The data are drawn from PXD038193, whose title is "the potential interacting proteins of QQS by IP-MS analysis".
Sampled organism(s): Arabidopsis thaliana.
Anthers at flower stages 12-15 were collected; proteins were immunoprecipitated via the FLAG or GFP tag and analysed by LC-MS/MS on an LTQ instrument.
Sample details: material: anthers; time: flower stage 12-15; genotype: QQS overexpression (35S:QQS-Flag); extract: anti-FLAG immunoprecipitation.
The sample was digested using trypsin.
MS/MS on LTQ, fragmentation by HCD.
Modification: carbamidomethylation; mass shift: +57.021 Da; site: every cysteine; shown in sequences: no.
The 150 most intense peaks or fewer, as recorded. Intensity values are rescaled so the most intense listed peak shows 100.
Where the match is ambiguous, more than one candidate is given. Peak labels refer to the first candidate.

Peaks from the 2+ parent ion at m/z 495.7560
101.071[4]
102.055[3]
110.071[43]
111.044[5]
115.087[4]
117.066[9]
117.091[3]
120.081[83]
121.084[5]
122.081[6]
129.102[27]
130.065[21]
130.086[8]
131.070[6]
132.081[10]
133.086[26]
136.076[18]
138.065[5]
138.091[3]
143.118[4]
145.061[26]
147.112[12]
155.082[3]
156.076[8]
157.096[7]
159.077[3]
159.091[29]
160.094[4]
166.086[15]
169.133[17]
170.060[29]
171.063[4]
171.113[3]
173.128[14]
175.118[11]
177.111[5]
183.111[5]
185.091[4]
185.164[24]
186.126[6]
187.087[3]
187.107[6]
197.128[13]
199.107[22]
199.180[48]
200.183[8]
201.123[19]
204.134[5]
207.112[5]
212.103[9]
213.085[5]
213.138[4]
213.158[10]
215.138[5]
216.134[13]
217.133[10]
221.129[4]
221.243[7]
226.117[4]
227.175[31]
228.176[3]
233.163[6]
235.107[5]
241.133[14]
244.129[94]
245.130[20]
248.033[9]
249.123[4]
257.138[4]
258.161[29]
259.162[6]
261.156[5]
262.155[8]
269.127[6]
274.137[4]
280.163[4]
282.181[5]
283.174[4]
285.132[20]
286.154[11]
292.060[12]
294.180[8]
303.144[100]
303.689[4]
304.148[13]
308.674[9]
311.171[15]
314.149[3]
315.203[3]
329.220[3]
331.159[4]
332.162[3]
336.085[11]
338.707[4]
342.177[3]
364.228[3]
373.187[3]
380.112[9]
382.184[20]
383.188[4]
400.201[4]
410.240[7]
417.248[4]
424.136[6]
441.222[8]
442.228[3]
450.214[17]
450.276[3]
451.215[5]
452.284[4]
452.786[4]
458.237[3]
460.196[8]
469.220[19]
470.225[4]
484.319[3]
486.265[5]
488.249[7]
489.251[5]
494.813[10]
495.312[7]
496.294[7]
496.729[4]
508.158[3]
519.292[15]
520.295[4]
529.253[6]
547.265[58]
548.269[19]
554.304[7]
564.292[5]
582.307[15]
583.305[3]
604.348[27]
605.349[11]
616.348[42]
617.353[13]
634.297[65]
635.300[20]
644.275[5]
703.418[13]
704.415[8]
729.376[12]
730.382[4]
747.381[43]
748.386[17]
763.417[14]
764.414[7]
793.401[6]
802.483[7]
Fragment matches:
ion	m/z
y1 +F	166.086
y2 +H	303.144
y3 +F	450.214
y4 +P	547.265
y4^2	274.137
y5 +S	634.297
y6 +L	747.381
b2 +SG	145.061
b3 +V	244.129
y2-H2O	285.132
y4-H2O	529.253
y6-H2O	729.376
b3-H2O	226.117
a2	117.066
a3	216.134
SPF-H2O internal	314.149
SPF internal	332.162
PFH internal	382.184
SPFH internal	469.220
imm H	110.071
imm F	120.081
imm F+i	121.084
b3+i	245.130
y2+i	304.148
PFH internal+i	383.188
y3+i	451.215
SPFH internal+i	470.225
y4+i	548.269
y5+i	635.300
y6-H2O+i	730.382
y6+i	748.386
Peptide: SGVLSPFHF [0.99]
Mods: none
Precursor error: +0.4 ppm
Explained intensity: 42%
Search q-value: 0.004
Neutral mass: 989.497 Da
Order taken from the database: S1-G2